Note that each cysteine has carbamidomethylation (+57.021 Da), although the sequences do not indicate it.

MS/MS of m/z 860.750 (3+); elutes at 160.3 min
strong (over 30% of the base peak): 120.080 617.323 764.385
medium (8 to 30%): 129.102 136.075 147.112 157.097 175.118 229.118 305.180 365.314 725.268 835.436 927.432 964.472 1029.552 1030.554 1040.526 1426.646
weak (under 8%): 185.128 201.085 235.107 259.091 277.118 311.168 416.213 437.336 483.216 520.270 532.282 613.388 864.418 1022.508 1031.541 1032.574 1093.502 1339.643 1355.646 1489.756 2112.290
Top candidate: AAQTELGQQILADFEEAFPSQGTK at M+1
Est. probability: 55%
Close rivals: AAQTELGQQ[+0.9840]ILADFEEAFPSQGTK (confidence 15%); AAQTELGQ[+0.9840]QILADFEEAFPSQGTK (confidence 15%)
Protein match: Vacuolar protein sorting-associated protein 53 homolog (VPS53, Q5VIR6)
Location: 206-229
Organism: Homo sapiens
Precursor neutral mass: 2579.228 Da (M+1 peak)
Matched peaks for the leading candidate: 147.112 [y1], 305.180 [y3], 520.270 [y5], 617.323 [y6], 764.385 [y7], 835.436 [y8], 964.472 [y9], 1093.502 [y10], 1426.646 [y13], 1040.526 [b10], 129.102 [y1-H2O], 416.213 [y4-NH3], 483.216 [b5-H2O], 1022.508 [b10-H2O], 185.128 [internal LA], 201.085 [internal EA], 259.091 [internal EE], 277.118 [internal FE], 120.080 [imm F]

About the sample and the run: Sample origin: Homo sapiens. Sample conditions: run type: fraction series; strain: HEK293; material: cells; dose: 1 mg peptide; fraction: 01. Enzymatic digestion was performed using trypsin. Fragmentation | HCD.